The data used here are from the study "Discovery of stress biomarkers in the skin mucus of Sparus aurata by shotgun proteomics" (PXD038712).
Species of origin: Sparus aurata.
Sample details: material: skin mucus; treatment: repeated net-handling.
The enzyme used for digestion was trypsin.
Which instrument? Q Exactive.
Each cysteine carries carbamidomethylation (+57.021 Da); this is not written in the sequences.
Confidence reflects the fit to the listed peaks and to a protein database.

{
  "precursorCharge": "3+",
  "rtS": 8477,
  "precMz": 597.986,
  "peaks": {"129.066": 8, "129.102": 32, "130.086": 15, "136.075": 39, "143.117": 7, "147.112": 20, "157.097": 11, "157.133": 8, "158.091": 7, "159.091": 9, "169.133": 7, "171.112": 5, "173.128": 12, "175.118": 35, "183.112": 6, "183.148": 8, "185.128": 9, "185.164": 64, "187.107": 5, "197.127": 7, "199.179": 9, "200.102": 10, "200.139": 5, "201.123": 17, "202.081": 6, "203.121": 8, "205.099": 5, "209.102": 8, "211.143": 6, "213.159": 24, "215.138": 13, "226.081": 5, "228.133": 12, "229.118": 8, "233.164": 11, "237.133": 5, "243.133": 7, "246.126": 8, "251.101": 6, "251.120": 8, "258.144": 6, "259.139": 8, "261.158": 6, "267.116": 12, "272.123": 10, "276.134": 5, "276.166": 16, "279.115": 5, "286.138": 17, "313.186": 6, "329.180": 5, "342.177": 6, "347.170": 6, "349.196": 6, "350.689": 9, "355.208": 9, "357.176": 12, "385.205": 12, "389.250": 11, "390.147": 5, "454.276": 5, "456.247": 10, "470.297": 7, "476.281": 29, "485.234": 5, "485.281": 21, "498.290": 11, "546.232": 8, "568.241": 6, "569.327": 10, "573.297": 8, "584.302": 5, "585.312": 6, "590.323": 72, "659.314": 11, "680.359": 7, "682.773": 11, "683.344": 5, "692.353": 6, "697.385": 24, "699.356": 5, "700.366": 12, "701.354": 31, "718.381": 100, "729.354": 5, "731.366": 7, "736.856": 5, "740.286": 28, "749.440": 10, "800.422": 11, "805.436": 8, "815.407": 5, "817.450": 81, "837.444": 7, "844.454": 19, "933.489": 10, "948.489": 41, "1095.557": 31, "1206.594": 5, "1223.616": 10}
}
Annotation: 175.118 = y1 +R, 276.166 = y2 +T, 389.250 = y3 +L, 476.281 = y4 +S, 590.323 = y5 +N, 718.381 = y6 +Q, 817.450 = y7 +V, 948.489 = y8 +M, 1095.557 = y9 +F, 1223.616 = y10 +Q, 213.159 = b2 +IV, 385.205 = b4 +GD, 498.290 = b5 +L, 569.327 = b6 +A, 697.385 = b7 +Q, 844.454 = b8 +F, 158.091 = y1-NH3, 259.139 = y2-NH3, 573.297 = y5-NH3, 700.366 = y6-H2O, 701.354 = y6-NH3, 350.689 = y6-H2O²⁺, 800.422 = y7-NH3, 1206.594 = y10-NH3, 680.359 = b7-NH3, 185.164 = a2, 470.297 = a5, 129.102 = internal VG-CO, 157.097 = internal VG, 157.133 = internal LA-CO, 173.128 = internal SL-CO, 183.112 = internal SL-H2O, 185.128 = internal LA, 197.127 = internal LT-H2O, 200.102 = internal AQ, 200.139 = internal VQ-CO, 201.123 = internal SL, 202.081 = internal NS, 215.138 = internal LT, 228.133 = internal VQ, 229.118 = internal DL, 251.120 = internal FM-CO, 272.123 = internal VGD, 276.134 = internal QF, 279.115 = internal FM, 286.138 = internal GDL, 313.186 = internal LAQ, 342.177 = internal VQN, 347.170 = internal AQF, 357.176 = internal GDLA
Top candidate: IVGDLAQFMVQNSLTR
Confidence in the match: 0.99
Alternatives: none in contention
Elemental formula: C78H130N22O24S
Matched intensity: 68%
Backbone bonds with an ion: 13 of 15
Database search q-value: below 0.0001
Source protein: Pyruvate carboxylase (PC, A0A671YZ76)
Residues: 920-935
Order not shown by the fragments: I1-V2, G3-D4